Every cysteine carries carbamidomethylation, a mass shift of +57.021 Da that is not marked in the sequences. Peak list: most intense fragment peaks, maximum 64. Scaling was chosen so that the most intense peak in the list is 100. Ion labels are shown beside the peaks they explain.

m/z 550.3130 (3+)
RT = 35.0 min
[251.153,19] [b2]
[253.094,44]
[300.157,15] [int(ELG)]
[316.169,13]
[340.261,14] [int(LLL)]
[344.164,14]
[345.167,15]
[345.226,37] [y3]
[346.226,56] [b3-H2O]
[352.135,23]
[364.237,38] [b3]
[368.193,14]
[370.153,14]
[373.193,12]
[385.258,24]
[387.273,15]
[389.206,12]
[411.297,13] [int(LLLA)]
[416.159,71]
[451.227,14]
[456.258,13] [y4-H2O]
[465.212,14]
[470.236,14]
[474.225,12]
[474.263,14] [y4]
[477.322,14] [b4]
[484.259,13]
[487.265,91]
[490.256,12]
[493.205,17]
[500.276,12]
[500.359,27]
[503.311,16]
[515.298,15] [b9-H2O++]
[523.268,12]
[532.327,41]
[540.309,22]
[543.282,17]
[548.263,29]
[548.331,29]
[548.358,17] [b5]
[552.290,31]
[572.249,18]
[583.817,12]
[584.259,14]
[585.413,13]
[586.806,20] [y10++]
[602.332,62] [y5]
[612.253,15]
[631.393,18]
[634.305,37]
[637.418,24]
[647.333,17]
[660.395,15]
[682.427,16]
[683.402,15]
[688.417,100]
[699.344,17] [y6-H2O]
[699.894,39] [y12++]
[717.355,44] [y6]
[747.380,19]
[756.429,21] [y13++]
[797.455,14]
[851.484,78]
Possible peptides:
1. HLLLAIRN[Deamidated]DQELGR [near certain, 99%]
PTMs: deamidation on N8; Calculated monoisotopic mass: 1647.9057 Da; Error: +7.0 ppm; Matched intensity: 29%; Bond coverage: 9 of 13; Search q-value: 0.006

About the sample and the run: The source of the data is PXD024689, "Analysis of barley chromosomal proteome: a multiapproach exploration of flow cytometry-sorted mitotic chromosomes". Biological source: Hordeum vulgare. Enzyme used for proteolysis: trypsin. The instrument was maXis.